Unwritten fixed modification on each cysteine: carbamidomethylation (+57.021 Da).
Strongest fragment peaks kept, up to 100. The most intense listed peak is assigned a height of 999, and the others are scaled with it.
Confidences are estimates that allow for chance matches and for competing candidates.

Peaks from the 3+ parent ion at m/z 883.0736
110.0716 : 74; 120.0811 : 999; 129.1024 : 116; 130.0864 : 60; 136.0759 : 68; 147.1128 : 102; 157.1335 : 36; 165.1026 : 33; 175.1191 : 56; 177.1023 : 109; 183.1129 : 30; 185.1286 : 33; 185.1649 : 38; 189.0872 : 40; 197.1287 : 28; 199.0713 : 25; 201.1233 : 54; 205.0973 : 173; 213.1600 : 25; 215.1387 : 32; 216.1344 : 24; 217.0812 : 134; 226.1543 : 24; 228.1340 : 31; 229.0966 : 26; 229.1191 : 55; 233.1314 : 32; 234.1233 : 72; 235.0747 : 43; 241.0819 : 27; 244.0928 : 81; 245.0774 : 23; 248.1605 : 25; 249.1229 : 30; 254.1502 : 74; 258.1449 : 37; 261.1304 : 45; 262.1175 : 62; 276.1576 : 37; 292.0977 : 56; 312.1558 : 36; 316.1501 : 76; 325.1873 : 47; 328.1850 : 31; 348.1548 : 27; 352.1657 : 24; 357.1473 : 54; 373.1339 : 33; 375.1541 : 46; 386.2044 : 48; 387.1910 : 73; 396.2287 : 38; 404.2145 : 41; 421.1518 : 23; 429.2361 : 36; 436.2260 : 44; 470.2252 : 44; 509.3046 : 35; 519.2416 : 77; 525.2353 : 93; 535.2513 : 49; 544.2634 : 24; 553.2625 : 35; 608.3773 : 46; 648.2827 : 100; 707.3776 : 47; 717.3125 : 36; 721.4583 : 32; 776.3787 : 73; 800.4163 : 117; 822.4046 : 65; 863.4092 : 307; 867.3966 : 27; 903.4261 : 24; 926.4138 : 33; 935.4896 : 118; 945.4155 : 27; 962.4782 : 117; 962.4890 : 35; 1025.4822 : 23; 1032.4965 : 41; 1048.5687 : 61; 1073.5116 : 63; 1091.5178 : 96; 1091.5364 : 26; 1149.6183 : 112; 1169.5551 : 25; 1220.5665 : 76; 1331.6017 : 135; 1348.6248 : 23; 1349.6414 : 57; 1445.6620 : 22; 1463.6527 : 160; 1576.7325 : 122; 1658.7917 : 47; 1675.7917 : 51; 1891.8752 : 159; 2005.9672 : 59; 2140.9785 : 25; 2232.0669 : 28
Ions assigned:
- y1 +K, 147.11
- y2 +E, 276.16
- y3 +Q, 404.21
- y4 +D, 519.24
- y5 +E, 648.28
- y6 +K, 776.38
- y7 +S, 863.41
- y8 +V, 962.48
- y9 +E, 1091.52
- y10 +E, 1220.57
- y11 +Q, 1348.62
- y12 +D, 1463.65
- y13 +L, 1576.73
- y14 +V, 1675.79
- y16 +SE, 1891.88
- b2 +FG, 205.10
- b3 +F, 352.17
- y1-H2O, 129.10
- y1-NH3, 130.09
- y2-H2O, 258.14
- y3-H2O, 386.20
- y3-NH3, 387.19
- y9-H2O, 1073.51
- y11-NH3, 1331.60
- a2, 177.10
- LS-H2O internal, 183.11
- VL-CO internal, 185.16
- SE-CO internal, 189.09
- SE-H2O internal, 199.07
- LS internal, 201.12
- VL internal, 213.16
- SK internal, 216.13
- SE internal, 217.08
- EV internal, 229.12
- SM[+15.9949] internal, 235.07
- DQ internal, 244.09
- ED internal, 245.08
- GFG internal, 262.12
- GSM[+15.9949] internal, 292.10
- SEV internal, 316.15
- VLD internal, 328.19
- DQE internal, 373.13
- LSEV internal, 429.24
- immonium F, 120.08
Top hit: FGFGSM[+15.9949]LSEVLDQEEVSKEDQEK 99%
Modified residues: oxidation on M6 | Calculated mass: 2646.2007 Da | Matched intensity: 63% | Bonds covered: 17 of 22 | Neutral mass: 2646.199 Da | Residues the ladder does not order: F1-G2, G4-L7, S8-E9

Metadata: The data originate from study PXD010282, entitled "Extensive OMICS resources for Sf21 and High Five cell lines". Organisms in this study: Spodoptera frugiperda and Trichoplusia ni. Experimental condition: strain: Sf21; material: cells; extract: tryptic peptides, high pH reversed-phase prefractionated; method: MaxQuant Andromeda peak list, HCD FTMS. Proteolytic enzyme: trypsin. The software merged each recognised isotope cluster into one peak at charge 1.